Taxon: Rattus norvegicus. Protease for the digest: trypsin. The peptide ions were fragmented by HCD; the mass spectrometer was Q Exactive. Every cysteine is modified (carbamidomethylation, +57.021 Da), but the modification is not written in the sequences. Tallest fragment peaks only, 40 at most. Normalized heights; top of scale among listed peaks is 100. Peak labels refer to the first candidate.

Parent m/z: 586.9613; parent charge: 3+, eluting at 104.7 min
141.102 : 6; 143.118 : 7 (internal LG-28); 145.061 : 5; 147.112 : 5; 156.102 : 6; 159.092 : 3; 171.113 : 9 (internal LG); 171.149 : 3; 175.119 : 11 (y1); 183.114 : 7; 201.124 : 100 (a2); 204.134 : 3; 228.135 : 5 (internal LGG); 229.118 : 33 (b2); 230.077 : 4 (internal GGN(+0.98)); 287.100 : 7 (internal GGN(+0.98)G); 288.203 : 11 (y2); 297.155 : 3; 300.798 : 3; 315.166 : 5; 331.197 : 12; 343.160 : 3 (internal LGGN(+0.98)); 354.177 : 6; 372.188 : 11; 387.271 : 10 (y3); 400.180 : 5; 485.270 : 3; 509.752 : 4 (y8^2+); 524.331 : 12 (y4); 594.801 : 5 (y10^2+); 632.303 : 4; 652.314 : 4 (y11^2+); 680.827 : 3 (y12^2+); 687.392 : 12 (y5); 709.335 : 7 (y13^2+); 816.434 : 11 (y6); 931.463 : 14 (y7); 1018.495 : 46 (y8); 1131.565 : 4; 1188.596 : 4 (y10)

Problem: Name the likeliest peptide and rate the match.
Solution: DILGGN(+0.98)GISDEYHVIR
P(correct): 0.98

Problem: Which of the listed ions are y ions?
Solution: y1, y2, y3, y4, y5, y6, y7, y8, y10, y11, y12 and y13.

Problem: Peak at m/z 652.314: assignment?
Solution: m/z 652.314 = y11^2+; the last 11 residues (NGISDEYHVIR), charge 2+.